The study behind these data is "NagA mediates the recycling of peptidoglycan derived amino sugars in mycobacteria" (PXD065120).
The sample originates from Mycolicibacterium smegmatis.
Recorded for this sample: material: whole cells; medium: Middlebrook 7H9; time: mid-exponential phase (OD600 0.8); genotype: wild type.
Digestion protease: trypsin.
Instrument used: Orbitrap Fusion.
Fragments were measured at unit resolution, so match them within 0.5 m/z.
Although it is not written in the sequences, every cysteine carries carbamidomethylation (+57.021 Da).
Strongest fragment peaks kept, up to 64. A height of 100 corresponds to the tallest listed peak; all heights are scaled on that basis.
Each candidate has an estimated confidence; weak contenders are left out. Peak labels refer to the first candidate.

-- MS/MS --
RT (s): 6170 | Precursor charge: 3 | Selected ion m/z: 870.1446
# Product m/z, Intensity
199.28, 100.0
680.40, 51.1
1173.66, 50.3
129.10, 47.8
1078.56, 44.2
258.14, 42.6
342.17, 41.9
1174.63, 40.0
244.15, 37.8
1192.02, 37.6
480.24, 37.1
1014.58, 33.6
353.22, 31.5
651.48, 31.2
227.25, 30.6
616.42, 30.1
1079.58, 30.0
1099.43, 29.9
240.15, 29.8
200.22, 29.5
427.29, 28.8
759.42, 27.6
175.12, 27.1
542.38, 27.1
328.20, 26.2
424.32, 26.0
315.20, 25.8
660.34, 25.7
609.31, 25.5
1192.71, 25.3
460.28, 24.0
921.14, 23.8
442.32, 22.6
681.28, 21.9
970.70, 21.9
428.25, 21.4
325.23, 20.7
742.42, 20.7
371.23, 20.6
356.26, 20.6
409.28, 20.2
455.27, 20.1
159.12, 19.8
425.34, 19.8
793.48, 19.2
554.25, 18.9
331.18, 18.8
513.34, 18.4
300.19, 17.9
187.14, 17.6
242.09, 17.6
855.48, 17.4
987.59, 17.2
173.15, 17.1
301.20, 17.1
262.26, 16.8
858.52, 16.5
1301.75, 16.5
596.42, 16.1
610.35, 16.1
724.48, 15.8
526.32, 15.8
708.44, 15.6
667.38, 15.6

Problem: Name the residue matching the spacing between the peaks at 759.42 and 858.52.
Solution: Difference 99.10, in line with valine (V) (residue mass 99.07).

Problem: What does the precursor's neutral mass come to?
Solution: Mass (neutral) 2607.412 Da, computed as (m/z − 1.00728) × 3.

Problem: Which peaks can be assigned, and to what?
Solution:
175.12,y1
460.28,y4
660.34,y6
759.42,y7
858.52,y8
987.59,y9
1173.66,y11
1301.75,y12
651.48,y12^2+
921.14,y17^2+
970.70,y18^2+
1192.02,y23^2+
227.25,b2
342.17,b3
742.42,y7-17
199.28,a2
513.34,a6
442.32,y4-18 or a5
1174.63,y11 M+1

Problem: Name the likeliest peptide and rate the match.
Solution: LLDAGAQVVVIDLKGEEVVAELGDR, probability 0.99

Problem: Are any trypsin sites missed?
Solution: It contains 1, located after K14.

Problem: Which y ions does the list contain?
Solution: y1, y4, y6, y7, y8, y9, y11, y12, y17, y18 and y23.